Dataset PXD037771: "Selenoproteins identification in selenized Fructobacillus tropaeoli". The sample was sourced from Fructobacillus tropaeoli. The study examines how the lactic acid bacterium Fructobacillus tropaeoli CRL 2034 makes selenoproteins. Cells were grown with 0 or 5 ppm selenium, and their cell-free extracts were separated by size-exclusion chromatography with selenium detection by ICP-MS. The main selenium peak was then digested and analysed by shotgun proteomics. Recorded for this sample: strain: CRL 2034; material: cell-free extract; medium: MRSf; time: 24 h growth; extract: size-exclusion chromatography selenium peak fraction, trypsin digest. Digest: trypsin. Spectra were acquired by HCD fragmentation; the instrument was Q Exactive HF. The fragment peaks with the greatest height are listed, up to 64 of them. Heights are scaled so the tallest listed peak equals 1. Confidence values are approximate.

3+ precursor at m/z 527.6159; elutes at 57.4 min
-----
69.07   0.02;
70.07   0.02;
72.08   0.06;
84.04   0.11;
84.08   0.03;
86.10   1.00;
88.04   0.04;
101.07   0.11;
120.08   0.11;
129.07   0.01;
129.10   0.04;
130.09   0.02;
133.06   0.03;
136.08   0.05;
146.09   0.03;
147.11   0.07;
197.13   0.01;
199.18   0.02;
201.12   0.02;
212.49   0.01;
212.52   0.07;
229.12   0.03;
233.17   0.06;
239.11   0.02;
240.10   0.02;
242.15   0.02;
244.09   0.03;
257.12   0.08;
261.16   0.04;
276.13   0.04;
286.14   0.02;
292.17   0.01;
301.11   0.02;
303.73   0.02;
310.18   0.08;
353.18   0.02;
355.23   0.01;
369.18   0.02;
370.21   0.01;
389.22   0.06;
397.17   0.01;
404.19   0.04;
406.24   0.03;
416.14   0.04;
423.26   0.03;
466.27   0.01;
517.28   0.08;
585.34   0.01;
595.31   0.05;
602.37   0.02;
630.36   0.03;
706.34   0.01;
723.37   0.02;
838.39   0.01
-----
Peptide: IFQQLLDQGDIYK
How sure: very strong, 99%
Could also be: none found
Cleavages seen: 10 of 12 | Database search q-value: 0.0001 | Source protein: Methionine--tRNA ligase (metG, A0A3F3HG39) | Position in protein: 109-121 | Neutral mass: 1579.826 Da
Ion assignments:
  86.10 L/I immonium
  84.04 Q-NH3 immonium
  120.08 F immonium
  101.07 Q immonium
  310.18 y2
  517.28 b4
  257.12 int. QQ
  147.11 y1
  389.22 b3
  233.17 a2
  136.08 Y immonium
  595.31 y5
  129.10 y1-H2O
  276.13 int. FQ
  261.16 b2
  404.19 int. FQQ
  88.04 D immonium
  416.14 int. DQGD
  244.09 int. DQ
  84.08 K-NH3 immonium
  423.26 y3
  229.12 int. LD
  630.36 b5
  130.09 y1-NH3
  353.18 y6-H2O++
  201.12 int. LD-CO
  723.37 y6
  242.15 int. QL
  286.14 int. GDI
  301.11 int. DQG
  602.37 a5
  355.23 int. QLL
  370.21 int. QQL
  292.17 y2-H2O
  706.34 y6-NH3
  838.39 y7